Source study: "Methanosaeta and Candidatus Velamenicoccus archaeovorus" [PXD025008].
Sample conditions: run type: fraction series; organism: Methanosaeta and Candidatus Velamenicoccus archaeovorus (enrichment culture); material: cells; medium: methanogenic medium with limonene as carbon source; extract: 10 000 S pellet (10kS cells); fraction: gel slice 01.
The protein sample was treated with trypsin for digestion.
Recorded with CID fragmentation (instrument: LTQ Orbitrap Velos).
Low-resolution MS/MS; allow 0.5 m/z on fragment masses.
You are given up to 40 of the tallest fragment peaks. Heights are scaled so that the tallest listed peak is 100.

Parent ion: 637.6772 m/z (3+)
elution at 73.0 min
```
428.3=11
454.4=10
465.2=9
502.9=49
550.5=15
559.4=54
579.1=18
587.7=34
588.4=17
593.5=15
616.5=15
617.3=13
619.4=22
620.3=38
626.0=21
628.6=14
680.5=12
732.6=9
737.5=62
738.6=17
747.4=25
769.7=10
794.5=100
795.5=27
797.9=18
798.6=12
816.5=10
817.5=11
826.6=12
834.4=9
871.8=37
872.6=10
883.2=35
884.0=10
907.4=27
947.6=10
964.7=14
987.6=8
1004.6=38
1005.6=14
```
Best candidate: QYENVLSLGIGGSYLGLK
Reliability: 90%
Alternative assignments: none close
Elemental formula: C87H139N21O27 | Monoisotopic mass: 1910.0149 Da | Error: -2.7 ppm | Backbone bonds with an ion: 11 of 17 | Measured neutral mass: 1910.010 Da | Order taken from the database: Q1-L6, Y14-L15
Fragment assignments: 794.5 is y8, 737.5 is y7, 559.4 is b10^2, 502.9 is b9^2, 1004.6 is b9, 883.2 is b17^2, 587.7 is b11^2, 795.5 is y8 13C, 747.4 is b6, 797.9 is b15^2, 579.1 is b11-H2O^2, 738.6 is y7 13C, 616.5 is b12^2, 550.5 is b10-H2O^2, 593.5 is y5, 1005.6 is b9 13C, 964.7 is y10, 826.6 is b16^2, 680.5 is y6, 817.5 is b16-H2O^2 or b7-NH3, 947.6 is b8 or y10-NH3, 454.4 is y9^2, 732.6 is b14-H2O^2, 834.4 is b7